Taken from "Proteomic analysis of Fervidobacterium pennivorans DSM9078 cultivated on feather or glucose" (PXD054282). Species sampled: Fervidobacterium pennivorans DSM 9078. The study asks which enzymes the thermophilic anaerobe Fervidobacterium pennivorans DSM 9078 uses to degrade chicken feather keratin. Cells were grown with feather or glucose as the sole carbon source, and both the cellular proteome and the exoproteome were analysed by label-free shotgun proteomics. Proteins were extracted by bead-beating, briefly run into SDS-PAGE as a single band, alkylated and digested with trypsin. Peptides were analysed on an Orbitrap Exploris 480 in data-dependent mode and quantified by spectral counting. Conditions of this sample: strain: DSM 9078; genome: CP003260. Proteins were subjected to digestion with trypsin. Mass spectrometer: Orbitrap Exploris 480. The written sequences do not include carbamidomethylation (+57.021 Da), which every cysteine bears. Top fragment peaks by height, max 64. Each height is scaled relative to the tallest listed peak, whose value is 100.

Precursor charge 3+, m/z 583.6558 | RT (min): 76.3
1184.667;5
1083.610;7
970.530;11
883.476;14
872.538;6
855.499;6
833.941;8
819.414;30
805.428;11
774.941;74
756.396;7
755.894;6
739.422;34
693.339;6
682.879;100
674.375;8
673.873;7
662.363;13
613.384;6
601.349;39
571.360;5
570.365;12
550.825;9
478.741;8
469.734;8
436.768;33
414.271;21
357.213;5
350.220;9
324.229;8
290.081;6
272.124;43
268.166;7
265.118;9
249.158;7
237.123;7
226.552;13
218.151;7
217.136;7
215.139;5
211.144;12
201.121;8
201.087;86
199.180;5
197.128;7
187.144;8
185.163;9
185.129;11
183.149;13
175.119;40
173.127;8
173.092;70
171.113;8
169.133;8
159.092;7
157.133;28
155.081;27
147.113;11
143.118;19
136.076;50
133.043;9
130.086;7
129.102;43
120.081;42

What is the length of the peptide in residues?
15 residues in total.

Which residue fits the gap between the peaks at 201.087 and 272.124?
With a residue mass of 71.037, alanine (A) matches the gap of 71.037.

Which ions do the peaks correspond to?
ion	m/z
immonium Y	136.076
internal AI-CO	157.133
a2	173.092
y1	175.119
internal AI	185.129
internal TI-CO	187.144
internal TI-H2O	197.128
b2	201.087
internal TI	215.139
internal YT-CO	237.123
internal YT	265.118
b3	272.124
y7²⁺	436.768
y9²⁺	550.825
y10²⁺	601.349
y11-H2O²⁺	673.873
y11-H2O²⁺ iso1	674.375
y11²⁺	682.879
y12²⁺	739.422
y13²⁺	774.941
y7-NH3	855.499
y7	872.538
y8-NH3	970.530
y9-NH3	1083.610
y10-NH3	1184.667

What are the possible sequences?
1. AQ[Deamidated]AIYTIDELSVLRR (98%)

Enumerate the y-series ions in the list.
y1, y7, y9, y10, y11, y12 and y13.

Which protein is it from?
Hydrogenase, Fe-only (Ferpe_0292, H9UA90), residues 523 to 537.

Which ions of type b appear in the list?
b2 and b3.